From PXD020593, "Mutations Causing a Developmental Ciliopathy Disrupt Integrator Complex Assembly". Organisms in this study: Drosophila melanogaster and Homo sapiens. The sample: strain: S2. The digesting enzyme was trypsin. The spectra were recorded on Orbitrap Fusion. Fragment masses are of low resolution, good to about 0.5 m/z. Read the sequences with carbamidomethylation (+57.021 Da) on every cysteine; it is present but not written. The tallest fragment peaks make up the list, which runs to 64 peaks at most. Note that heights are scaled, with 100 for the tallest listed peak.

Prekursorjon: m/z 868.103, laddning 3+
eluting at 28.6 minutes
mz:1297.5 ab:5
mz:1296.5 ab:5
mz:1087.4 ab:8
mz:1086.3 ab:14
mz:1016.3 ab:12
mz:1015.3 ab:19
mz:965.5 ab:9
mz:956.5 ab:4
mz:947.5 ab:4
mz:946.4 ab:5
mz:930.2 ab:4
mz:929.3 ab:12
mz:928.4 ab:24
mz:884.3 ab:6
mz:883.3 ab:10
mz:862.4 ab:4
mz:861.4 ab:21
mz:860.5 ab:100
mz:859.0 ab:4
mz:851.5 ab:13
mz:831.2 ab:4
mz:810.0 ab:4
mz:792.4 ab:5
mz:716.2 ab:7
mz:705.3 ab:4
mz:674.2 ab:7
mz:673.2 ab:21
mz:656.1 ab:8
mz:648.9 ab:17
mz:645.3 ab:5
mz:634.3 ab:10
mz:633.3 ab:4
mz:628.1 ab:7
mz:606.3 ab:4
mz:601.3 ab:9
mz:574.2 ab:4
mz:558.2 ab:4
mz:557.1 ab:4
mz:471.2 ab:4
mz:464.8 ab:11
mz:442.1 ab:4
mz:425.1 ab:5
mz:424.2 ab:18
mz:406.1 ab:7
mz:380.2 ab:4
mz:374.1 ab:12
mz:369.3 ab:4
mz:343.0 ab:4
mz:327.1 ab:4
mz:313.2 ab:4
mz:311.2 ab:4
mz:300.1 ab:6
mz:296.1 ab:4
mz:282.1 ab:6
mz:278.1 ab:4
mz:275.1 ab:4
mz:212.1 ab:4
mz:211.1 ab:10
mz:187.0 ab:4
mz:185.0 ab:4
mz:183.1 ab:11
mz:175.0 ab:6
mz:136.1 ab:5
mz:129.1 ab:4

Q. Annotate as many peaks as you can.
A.
ion	m/z
y1	175.0
b2	187.0
b3	300.1
y3	374.1
y8++	464.8
b5-NH3	557.1
b5	574.2
y5	601.3
y12++	648.9
b6	673.2
b6 iso1	674.2
y6	716.2
y7	831.2
y16-H2O++	851.5
y16++	860.5
b8	883.3
b8 iso1	884.3
y8	928.4
y8 iso1	929.3
y18++	965.5
y9	1015.3
y9 iso1	1016.3
y10	1086.3
y10 iso1	1087.4
y12	1296.5
y12 iso1	1297.5

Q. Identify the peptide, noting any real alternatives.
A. DAICNVPLPPTQPLASPDDQVAQR
Match confidence: 0.99

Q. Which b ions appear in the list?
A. b2, b3, b5, b6 and b8.

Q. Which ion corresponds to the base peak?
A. The signal at m/z 860.5 is annotated y16++: the last 16 residues (PPTQPLASPDDQVAQR), charge 2+.

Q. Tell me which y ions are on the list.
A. y1, y3, y5, y6, y7, y8, y9, y10, y12, y16 and y18.